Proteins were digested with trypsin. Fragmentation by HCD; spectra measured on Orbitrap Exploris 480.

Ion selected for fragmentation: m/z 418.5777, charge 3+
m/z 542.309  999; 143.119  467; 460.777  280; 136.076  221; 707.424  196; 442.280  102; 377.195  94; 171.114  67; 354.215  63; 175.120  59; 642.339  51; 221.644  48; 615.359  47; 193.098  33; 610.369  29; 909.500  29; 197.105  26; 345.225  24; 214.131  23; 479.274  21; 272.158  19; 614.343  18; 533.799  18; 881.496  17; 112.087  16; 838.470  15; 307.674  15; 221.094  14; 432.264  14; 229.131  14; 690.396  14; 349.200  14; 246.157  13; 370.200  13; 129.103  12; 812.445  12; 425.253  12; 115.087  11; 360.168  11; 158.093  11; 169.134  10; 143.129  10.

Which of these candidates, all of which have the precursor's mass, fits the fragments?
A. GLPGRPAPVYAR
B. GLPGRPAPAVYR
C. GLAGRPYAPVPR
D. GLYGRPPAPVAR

Answer: D

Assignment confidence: 99%
Assignments: 112.09 (imm. R-NH3); 136.08 (imm. Y); 143.12 (a2); 158.09 (y1-NH3); 171.11 (b2); 175.12 (y1); 193.10 (internal YG-CO); 214.13 (internal GR); 221.09 (internal YG); 221.64 (y4++); 229.13 (y2-NH3); 246.16 (y2); 345.23 (y3); 354.22 (y7++); 377.20 (internal YGR); 425.25 (y4-NH3); 432.26 (y8++); 442.28 (y4); 460.78 (y9++); 533.80 (y10-NH3++); 542.31 (y10++); 610.37 (y6); 690.40 (y7-NH3); 707.42 (y7); 812.45 (b8); 909.50 (b9)